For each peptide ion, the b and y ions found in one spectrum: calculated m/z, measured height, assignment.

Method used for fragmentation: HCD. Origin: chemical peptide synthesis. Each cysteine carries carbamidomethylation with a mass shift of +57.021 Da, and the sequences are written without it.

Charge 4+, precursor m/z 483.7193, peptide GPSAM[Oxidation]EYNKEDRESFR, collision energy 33
155.0815   0.41 (b(2))
175.1190   0.08 (y(1))
242.1135   0.09 (b(3))
347.6852   0.19 (y(5)^2)
356.1807   0.03 (y(8)^3)
394.1950   0.04 (y(9)^3)
405.1987   0.40 (y(6)^2)
409.2194   0.05 (y(3))
448.5495   0.08 (y(10)^3)
469.7200   0.56 (y(7)^2)
491.5637   0.05 (y(11)^3)
533.7675   0.25 (y(8)^2)
538.2620   0.05 (y(4))
540.5754   0.49 (y(12)^3)
564.2545   0.33 (y(13)^3)
589.2286   0.02 (b(6))
590.7889   0.50 (y(9)^2)
593.2652   1.00 (y(14)^3)
625.6161   0.04 (y(15)^3)
672.3206   0.70 (y(10)^2)
694.3631   0.05 (y(5))
736.8419   0.92 (y(11)^2)
810.3596   0.34 (y(12)^2)
845.8781   0.03 (y(13)^2)

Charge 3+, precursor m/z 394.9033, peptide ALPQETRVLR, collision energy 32
175.1190   0.14 (y(1))
185.1284   0.07 (b(2))
288.2030   0.03 (y(2))
322.7137   0.14 (y(5)^2)
387.2350   0.07 (y(6)^2)
387.2714   0.01 (y(3))
451.2643   0.35 (y(7)^2)
499.7907   1.00 (y(8)^2)

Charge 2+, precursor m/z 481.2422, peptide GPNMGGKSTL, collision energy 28
132.1019   0.16 (y(1))
155.0815   0.23 (b(2))
233.1496   0.10 (y(2))
269.1244   0.35 (b(3))
320.1816   0.02 (y(3))
347.1836   0.01 (y(7)^2)
400.1649   0.10 (b(4))
415.6949   0.04 (b(9)^2)
448.2766   0.05 (y(4))
452.7315   0.24 (y(9)^2)
457.1864   0.03 (b(5))
505.2980   0.15 (y(5))
514.2078   0.01 (b(6))
562.3195   1.00 (y(6))
642.3028   0.04 (b(7))
693.3600   0.45 (y(7))
729.3348   0.06 (b(8))
807.4029   0.45 (y(8))
830.3825   0.13 (b(9))

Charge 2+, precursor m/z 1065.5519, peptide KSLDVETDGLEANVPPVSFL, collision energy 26
279.1703   0.01 (y(2))
366.2024   0.01 (y(3))
543.3137   0.02 (b(5))
562.3235   0.05 (y(5))
659.3763   1.00 (y(6))
672.3563   0.02 (b(6))
686.8332   0.02 (b(13)^2)
736.3674   0.03 (b(14)^2)
758.4447   0.03 (y(7))
773.4039   0.01 (b(7))
784.8937   0.01 (b(15)^2)
833.4202   0.01 (b(16)^2)
882.9543   0.02 (b(17)^2)
888.4309   0.03 (b(8))
926.4703   0.02 (b(18)^2)
1058.5364   0.03 (b(10))
1187.5790   0.03 (b(11))
1258.6161   0.02 (b(12))
1372.6591   0.02 (b(13))
1471.7275   0.18 (b(14))

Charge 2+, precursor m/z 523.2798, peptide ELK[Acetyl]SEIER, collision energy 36
175.1190   0.20 (y(1))
243.1339   0.04 (b(2))
304.1616   0.10 (y(2))
402.2165   0.07 (y(6)^2)
413.2395   0.05 (b(3))
417.2456   0.16 (y(3))
458.7585   0.01 (y(7)^2)
546.2882   0.22 (y(4))
633.3203   1.00 (y(5))
803.4258   0.34 (y(6))
916.5098   0.01 (y(7))

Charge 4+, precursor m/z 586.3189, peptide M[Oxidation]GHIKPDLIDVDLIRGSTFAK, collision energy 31
147.1128   0.32 (y(1))
205.0641   0.03 (b(2))
218.1499   0.11 (y(2))
342.1230   0.14 (b(3))
398.1945   0.14 (b(7)^2)
441.2419   0.05 (y(12)^3)
454.7366   0.22 (b(8)^2)
455.2071   0.08 (b(4))
496.7980   0.30 (y(9)^2)
511.2786   0.05 (b(9)^2)
554.3115   0.16 (y(10)^2)
568.7921   0.14 (b(10)^2)
578.3187   0.05 (b(15)^3)
583.3021   0.08 (b(5))
587.3245   0.16 (y(16)^3)
603.8457   0.32 (y(11)^2)
610.3195   0.03 (y(6))
618.3263   0.05 (b(11)^2)
626.3365   0.05 (b(17)^3)
630.0228   0.05 (y(17)^3)
661.3591   1.00 (y(12)^2)
667.7175   0.03 (y(18)^3)
675.8397   0.08 (b(12)^2)
713.4038   0.08 (y(19)^3)
717.9012   0.41 (y(13)^2)
732.4109   0.11 (y(20)^3)
766.4206   0.03 (y(7))
774.4432   0.22 (y(14)^2)
795.3818   0.05 (b(7))
831.9567   0.08 (y(15)^2)
880.4831   0.16 (y(16)^2)
908.4658   0.08 (b(8))
944.5306   0.03 (y(17)^2)
989.5250   0.08 (b(18)^2)

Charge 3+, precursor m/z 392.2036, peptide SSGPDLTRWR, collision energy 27
175.0713   0.09 (b(2))
175.1190   0.03 (y(1))
361.1983   0.02 (y(2))
366.2192   0.19 (y(5)^2)
423.7327   0.08 (y(6)^2)
472.2591   0.26 (y(7)^2)
500.7698   1.00 (y(8)^2)
544.2858   0.43 (y(9)^2)

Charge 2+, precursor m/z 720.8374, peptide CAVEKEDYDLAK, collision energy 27
147.1128   0.47 (y(1))
218.1499   0.49 (y(2))
232.0750   0.86 (b(2))
331.1435   0.90 (b(3))
331.2340   0.54 (y(3))
446.2609   0.12 (y(4))
460.1860   0.34 (b(4))
491.2480   0.06 (y(8)^2)
555.7241   0.21 (b(9)^2)
588.2810   0.07 (b(5))
605.3035   0.47 (y(10)^2)
609.3243   0.40 (y(5))
612.2661   0.17 (b(10)^2)
640.8221   0.24 (y(11)^2)
647.7846   0.05 (b(11)^2)
717.3236   0.13 (b(6))
724.3512   0.20 (y(6))
832.3505   0.30 (b(7))
853.3938   0.59 (y(7))
981.4888   0.63 (y(8))
995.4139   0.10 (b(8))
1110.5314   1.00 (y(9))
1209.5997   0.45 (y(10))
1223.5249   0.23 (b(10))
1294.5620   0.27 (b(11))

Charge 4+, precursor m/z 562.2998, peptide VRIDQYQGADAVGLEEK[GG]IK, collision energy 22
147.1128   0.06 (y(1))
256.1768   0.03 (b(2))
260.1969   0.04 (y(2))
306.6768   0.09 (b(5)^2)
369.2609   0.01 (b(3))
380.7136   0.03 (y(5)^2)
388.2085   0.17 (b(6)^2)
437.2556   0.03 (y(6)^2)
448.5770   0.01 (y(12)^3)
452.2378   0.22 (b(7)^2)
465.7664   0.09 (y(7)^2)
480.7485   0.06 (b(8)^2)
484.2878   0.08 (b(4))
491.2632   0.06 (y(13)^3)
502.3347   0.07 (y(3))
515.3006   0.05 (y(8)^2)
516.2671   0.02 (b(9)^2)
545.6177   0.06 (y(14)^3)
550.8192   0.05 (y(9)^2)
573.7805   0.05 (b(10)^2)
608.3326   0.12 (y(10)^2)
609.2991   0.08 (b(11)^2)
612.3464   0.75 (b(5))
631.3774   0.16 (y(4))
643.8512   0.10 (y(11)^2)
658.8333   0.01 (b(12)^2)
664.3409   0.02 (y(17)^3)
672.3619   1.00 (y(12)^2)
687.3441   0.09 (b(13)^2)
736.3912   0.41 (y(13)^2)
743.8860   0.01 (b(14)^2)
760.4199   0.23 (y(5))
775.4097   0.29 (b(6))
817.9229   0.08 (y(14)^2)
873.5040   0.06 (y(6))
903.4683   0.03 (b(7))
930.5255   0.41 (y(7))
960.4897   0.02 (b(8))
1029.5939   0.09 (y(8))
1100.6310   0.01 (y(9))

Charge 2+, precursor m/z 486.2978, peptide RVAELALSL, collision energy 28
132.1019   0.24 (y(1))
219.1339   0.86 (y(2))
285.1739   0.02 (b(5)^2)
320.6925   0.12 (b(6)^2)
332.2180   0.04 (y(3))
377.2345   0.05 (b(7)^2)
420.7505   0.14 (b(8)^2)
456.2565   0.06 (b(4))
569.3406   0.22 (b(5))
640.3777   0.95 (b(6))
753.4617   1.00 (b(7))
840.4938   0.23 (b(8))

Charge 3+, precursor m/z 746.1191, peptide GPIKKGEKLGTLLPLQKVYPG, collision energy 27
155.0815   0.11 (b(2))
173.0921   0.75 (y(2))
268.1656   0.07 (b(3))
336.1554   0.23 (y(3))
396.2605   0.04 (b(4))
419.7609   0.02 (b(8)^2)
451.2607   0.17 (y(8)^2)
476.3029   0.06 (b(9)^2)
504.8137   0.03 (b(10)^2)
507.8028   0.02 (y(9)^2)
524.3555   0.04 (b(5))
555.3375   0.09 (b(11)^2)
563.3188   0.03 (y(5))
581.3770   0.02 (b(6))
611.8795   0.32 (b(12)^2)
668.4216   1.00 (b(13)^2)
691.3774   0.03 (y(6))
710.4196   0.04 (b(7))
716.9479   0.04 (b(14)^2)
773.4900   0.07 (b(15)^2)
804.4614   0.02 (y(7))
837.5193   0.14 (b(16)^2)
838.5145   0.05 (b(8))
857.0009   0.02 (y(16)^2)
901.5142   0.38 (y(8))
921.0484   0.03 (y(17)^2)
951.1010   0.21 (b(18)^2)
951.5986   0.20 (b(9))
985.0959   0.02 (y(18)^2)
1008.6201   0.01 (b(10))
1014.5983   0.05 (y(9))
1032.6326   0.41 (b(19)^2)
1109.6677   0.01 (b(11))
1222.7518   0.02 (b(12))
1335.8358   0.09 (b(13))

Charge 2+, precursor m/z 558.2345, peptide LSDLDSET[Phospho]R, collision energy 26
175.1190   0.10 (y(1))
201.1234   0.66 (b(2))
316.1503   0.62 (b(3))
356.1330   0.03 (y(2))
400.6629   0.03 (y(6)^2)
429.2344   0.08 (b(4))
458.1764   0.02 (y(7)^2)
485.1756   0.03 (y(3))
501.6924   0.06 (y(8)^2)
544.2613   0.09 (b(5))
572.2076   0.37 (y(4))
687.2345   0.80 (y(5))
800.3186   0.38 (y(6))
915.3455   1.00 (y(7))
1002.3776   0.83 (y(8))